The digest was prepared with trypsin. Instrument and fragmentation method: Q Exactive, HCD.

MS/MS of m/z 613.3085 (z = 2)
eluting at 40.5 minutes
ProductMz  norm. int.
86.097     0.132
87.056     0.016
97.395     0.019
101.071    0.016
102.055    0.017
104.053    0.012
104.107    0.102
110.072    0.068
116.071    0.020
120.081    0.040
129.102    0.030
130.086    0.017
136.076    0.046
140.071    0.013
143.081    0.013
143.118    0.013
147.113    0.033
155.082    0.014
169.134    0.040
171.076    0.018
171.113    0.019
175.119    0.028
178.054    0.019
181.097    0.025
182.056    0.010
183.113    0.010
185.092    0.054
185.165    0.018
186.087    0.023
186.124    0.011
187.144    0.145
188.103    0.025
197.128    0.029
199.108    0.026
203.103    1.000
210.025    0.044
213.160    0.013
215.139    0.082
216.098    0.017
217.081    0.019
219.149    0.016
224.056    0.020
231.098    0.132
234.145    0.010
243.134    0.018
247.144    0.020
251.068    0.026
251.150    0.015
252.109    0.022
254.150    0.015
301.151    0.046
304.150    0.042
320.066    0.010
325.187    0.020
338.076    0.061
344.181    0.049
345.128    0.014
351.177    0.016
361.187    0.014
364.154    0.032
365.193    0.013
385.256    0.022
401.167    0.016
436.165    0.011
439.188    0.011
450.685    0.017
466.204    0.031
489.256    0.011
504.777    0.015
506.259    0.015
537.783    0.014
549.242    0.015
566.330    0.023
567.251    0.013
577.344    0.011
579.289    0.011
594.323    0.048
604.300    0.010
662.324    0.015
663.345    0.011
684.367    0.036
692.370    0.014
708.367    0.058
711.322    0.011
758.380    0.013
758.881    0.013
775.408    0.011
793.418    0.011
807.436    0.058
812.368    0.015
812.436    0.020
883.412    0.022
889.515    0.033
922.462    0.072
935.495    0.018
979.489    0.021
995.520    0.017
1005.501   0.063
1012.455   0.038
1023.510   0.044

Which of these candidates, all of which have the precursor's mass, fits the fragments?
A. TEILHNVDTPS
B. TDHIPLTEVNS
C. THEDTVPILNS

Answer A: TEILHNVDTPS. Matched b and y ions per candidate: 10 for A, 3 for B and 0 for C.

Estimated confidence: near certain, 99%
Assigned peaks: 86.097 -> immonium L/I, 87.056 -> immonium N, 102.055 -> immonium E, 110.072 -> immonium H, 171.113 -> internal TP-CO, 181.097 -> internal TP-H2O, 185.092 -> y2-H2O, 199.108 -> internal TP, 203.103 -> y2, 215.139 -> internal EI-CO, 217.081 -> internal DT, 231.098 -> b2, 243.134 -> internal EI, 251.150 -> internal LH, 252.109 -> internal HN, 304.150 -> y3, 344.181 -> b3, 351.177 -> internal HNV, 365.193 -> internal LHN, 401.167 -> y4-H2O, 466.204 -> internal HNVD, 489.256 -> y9-H2O++, 566.330 -> a5, 594.323 -> b5, 604.300 -> precursor-H2O++, 708.367 -> b6, 807.436 -> b7, 922.462 -> b8, 995.520 -> y9, 1005.501 -> b9-H2O, 1023.510 -> b9